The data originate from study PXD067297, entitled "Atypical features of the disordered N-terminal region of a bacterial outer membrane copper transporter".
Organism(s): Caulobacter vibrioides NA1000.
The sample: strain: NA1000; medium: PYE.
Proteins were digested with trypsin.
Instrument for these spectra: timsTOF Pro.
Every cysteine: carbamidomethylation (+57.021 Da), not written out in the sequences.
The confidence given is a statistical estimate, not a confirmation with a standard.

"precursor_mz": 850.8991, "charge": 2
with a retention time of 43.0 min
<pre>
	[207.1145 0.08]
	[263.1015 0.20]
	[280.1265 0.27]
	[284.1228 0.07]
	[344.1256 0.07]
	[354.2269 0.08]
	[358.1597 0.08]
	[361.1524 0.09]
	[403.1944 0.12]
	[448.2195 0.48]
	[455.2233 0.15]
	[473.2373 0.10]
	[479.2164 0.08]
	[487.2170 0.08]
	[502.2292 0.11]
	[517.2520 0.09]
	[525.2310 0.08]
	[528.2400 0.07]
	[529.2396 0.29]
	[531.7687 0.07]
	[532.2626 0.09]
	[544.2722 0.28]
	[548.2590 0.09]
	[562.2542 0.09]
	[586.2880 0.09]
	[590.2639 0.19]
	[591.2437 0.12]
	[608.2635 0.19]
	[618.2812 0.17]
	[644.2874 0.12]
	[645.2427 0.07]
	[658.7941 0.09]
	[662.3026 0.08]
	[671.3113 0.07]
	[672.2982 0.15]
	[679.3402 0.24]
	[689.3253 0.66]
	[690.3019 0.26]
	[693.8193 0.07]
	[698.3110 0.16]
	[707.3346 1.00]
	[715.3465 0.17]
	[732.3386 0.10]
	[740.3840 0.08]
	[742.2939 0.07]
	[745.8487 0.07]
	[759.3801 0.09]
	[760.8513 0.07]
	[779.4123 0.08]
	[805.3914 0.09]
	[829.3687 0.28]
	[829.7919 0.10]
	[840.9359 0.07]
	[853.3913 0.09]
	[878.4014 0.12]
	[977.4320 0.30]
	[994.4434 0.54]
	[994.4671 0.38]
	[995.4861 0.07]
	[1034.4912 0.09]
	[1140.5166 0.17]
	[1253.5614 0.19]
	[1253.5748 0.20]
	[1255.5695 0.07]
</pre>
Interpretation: VTGTNAYPTFSNPANF
ID confidence: fairly confident
Modified residues: none
Calculated monoisotopic mass: 1699.7842 Da
Precursor error: -0.3 ppm
Share of listed intensity explained: 47%
Cleavages seen: 6 of 15
Protein: TonB-dependent receptor (CCNA_03248, A0A0H3CB68)
Residues: 273-288
Neutral mass: 1699.784 Da
Termini: one end was not made by the enzyme
Order not fixed by the main ion series: V1-N5, P8-S11, P13-A14, N15-F16
Peak annotations: 263.1015 [y2-NH3]; 280.1265 [y2]; 448.2195 [y4]; 455.2233 [b5-H2O]; 473.2373 [b5]; 544.2722 [b6]; 562.2542 [y5]; 679.3402 [a7]; 689.3253 [b7-H2O]; 690.3019 [b7-NH3]; 707.3346 [b7]; 977.4320 [y9-NH3]; 994.4671 [y9]; 1034.4912 [b10-H2O]; 1140.5166 [y10-NH3]; 1253.5748 [b12]